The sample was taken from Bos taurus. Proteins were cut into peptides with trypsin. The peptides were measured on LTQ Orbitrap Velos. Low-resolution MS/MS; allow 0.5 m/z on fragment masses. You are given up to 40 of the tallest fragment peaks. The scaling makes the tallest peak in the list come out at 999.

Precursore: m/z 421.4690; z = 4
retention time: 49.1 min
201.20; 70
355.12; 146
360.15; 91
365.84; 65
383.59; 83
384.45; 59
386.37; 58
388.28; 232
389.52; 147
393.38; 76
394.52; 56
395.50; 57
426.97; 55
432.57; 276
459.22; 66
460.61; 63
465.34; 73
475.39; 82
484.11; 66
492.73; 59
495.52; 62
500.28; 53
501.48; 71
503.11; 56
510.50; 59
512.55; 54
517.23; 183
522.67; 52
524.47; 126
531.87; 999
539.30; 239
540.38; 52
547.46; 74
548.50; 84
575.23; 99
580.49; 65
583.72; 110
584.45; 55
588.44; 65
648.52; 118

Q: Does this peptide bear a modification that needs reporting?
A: Negative.

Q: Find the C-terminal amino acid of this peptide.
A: R, arginine.

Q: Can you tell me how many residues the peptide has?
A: 14 residues.

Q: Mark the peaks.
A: 388.28 -> y3, 517.23 -> y4, 588.44 -> y5, 548.50 -> b9^2, 583.72 -> b10^2, 648.52 -> b11^2, 475.39 -> b8-H2O^2, 539.30 -> b9-H2O^2, 432.57 -> y7^2 or b11^3

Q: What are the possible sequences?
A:
1) EKSEKFAFQAEVNR, 99%

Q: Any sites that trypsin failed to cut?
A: Yes: after K2 and K5 (2 in all).

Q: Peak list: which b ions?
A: b9, b10 and b11.

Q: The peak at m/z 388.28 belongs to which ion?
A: m/z 388.28 is assigned as y3, that is, the last 3 residues (VNR), charge 1+.